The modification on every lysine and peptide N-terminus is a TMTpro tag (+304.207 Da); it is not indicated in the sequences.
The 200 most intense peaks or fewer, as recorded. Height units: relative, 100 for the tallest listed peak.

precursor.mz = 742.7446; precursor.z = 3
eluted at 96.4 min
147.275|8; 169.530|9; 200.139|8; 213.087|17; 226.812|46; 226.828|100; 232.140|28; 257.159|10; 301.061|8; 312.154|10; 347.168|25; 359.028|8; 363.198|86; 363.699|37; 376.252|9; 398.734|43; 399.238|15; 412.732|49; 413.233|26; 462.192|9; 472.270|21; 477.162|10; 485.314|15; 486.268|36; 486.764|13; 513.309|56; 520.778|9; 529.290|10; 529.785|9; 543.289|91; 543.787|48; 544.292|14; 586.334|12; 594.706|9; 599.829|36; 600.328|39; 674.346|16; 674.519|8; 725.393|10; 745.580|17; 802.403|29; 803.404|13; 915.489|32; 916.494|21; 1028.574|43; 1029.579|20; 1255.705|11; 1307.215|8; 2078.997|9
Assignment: AHPDVFNILLQVLDDGR (0.99)
Molecular formula: C94[13C]7H161N25[15N]2O29
Mass error: -0.4 ppm
Protein match: Chaperone protein ClpB (clpB, Q6MIV0)
Position in protein: 684-700
Organism: Bdellovibrio bacteriovorus
Peak labels: 213.09 -> internal-PD, 232.14 -> y_2, 257.16 -> b_2++, 312.15 -> internal-PDV, 347.17 -> y_3, 363.20 -> b_4++, 363.70 -> b_4++ M+1, 376.25 -> b_1, 412.73 -> b_5++, 413.23 -> b_5++ M+1, 462.19 -> y_4, 485.31 -> a_2, 486.27 -> b_6++, 513.31 -> b_2, 543.29 -> b_7++, 543.79 -> b_7++ M+1, 544.29 -> b_7++ M+2, 599.83 -> b_8++, 600.33 -> b_8++ M+1, 674.35 -> y_6, 725.39 -> b_4, 802.40 -> y_7, 803.40 -> y_7 M+1, 915.49 -> y_8, 916.49 -> y_8 M+1, 1028.57 -> y_9, 1029.58 -> y_9 M+1, 1255.71 -> y_11

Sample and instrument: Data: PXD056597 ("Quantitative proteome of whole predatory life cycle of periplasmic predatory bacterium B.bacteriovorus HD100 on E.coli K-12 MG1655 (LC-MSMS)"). Taxon: Bdellovibrio bacteriovorus HD100. Conditions of this sample: strain: HD100 and K-12 MG1655; material: cell pellet; genotype: wild type; medium: Ca/HEPES buffer. Digestion protease: trypsin. The mass spectrometer used for acquisition was Orbitrap Fusion Lumos.